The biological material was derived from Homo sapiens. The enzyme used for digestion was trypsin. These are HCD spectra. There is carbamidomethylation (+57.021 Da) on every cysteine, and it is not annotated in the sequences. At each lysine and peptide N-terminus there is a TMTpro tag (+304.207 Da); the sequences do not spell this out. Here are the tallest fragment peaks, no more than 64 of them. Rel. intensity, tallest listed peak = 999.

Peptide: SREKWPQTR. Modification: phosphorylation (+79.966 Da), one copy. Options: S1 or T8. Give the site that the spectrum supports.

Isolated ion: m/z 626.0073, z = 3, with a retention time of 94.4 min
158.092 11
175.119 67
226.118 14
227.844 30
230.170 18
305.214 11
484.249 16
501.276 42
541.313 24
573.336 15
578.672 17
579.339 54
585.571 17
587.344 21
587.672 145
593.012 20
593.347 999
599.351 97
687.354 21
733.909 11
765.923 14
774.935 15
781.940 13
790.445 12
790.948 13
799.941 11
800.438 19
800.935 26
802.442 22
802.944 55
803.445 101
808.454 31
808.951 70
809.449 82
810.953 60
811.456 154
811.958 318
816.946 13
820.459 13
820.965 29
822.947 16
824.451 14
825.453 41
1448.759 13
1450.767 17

The answer is S1, corresponding to S(+79.97)REKWPQTR. S1, not T8, is consistent with y4+ at 501.276, y5+ at 687.354 and b7++ at 800.935.

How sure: 99%
Annotated peaks: 158.09 is y1-NH3+; 175.12 is y1+; 226.12 is int(PQ); 305.21 is whole tag; 484.25 is y4-NH3+; 501.28 is y4+; 593.35 is parent-H3PO4+++; 687.35 is y5+; 800.94 is b7++